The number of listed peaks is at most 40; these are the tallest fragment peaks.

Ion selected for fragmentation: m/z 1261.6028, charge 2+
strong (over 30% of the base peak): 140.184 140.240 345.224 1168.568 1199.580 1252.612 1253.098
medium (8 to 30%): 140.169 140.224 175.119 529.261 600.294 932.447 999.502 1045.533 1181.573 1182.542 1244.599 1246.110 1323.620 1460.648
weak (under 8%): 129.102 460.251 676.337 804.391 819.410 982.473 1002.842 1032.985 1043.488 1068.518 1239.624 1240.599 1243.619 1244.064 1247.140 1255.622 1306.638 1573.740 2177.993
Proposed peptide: GESLAAFQQIYDAEYGYRDVAR
Confidence: confident
Calculated monoisotopic mass: 2521.1874 Da
Mass error: +1.5 ppm
Bond coverage: 12 of 21
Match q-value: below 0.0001
Source protein: Tetratricopeptide repeat protein (Amuc_1443, B2UKZ2)
Species: Akkermansia muciniphila
Labelled peaks: {"175.12": "y1", "345.22": "y3", "460.25": "y4", "999.50": "y8", "1199.58": "y10", "1032.99": "y17++", "1068.52": "y18++", "1168.57": "y20++", "529.26": "b6", "804.39": "b8", "932.45": "b9", "1045.53": "b10", "1323.62": "b12", "2177.99": "b19", "819.41": "y7-NH3", "982.47": "y8-NH3", "1181.57": "y10-H2O", "1460.65": "y12-NH3", "1573.74": "y13-NH3", "1253.10": "p-NH3++"}

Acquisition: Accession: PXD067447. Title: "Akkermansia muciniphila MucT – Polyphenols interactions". The material is from Akkermansia muciniphila ATCC BAA-835. Sample details: strain: MucT (ATCC BAA-835); material: cells; medium: basal medium; treatment: vehicle control; time: 21 h. Proteins were digested with trypsin. Fragment spectra were generated by HCD and measured on Orbitrap Exploris 480.